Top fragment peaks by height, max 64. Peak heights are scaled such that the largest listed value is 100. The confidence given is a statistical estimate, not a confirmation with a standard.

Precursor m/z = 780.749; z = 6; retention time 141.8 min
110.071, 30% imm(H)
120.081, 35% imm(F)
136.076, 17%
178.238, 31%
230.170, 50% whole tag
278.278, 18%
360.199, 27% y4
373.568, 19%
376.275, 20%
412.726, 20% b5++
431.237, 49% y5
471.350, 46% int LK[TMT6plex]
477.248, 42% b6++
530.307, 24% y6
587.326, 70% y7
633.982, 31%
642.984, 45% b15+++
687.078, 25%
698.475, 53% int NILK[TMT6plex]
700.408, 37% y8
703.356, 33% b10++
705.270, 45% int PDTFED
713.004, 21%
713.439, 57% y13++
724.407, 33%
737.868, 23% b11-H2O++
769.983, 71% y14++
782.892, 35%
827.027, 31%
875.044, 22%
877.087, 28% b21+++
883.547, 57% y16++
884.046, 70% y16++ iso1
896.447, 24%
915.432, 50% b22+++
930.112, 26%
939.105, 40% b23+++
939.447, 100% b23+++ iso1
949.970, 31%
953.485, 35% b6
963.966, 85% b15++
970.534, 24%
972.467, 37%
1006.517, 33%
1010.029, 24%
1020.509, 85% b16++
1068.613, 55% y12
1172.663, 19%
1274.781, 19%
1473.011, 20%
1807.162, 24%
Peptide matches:
1. [TMT6plex]-IESHQEPFAHSAPEHIPDTFEDAVNILK[TMT6plex]PSAIIGVAGAGR	probable, 90%
Cleavages seen: 17 of 39
Protein's organism: Felis catus

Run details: Derived from Felis catus. Conditions of this sample: material: kidney medulla. Enzyme: trypsin. Measurements were performed with Orbitrap Fusion Lumos as the instrument.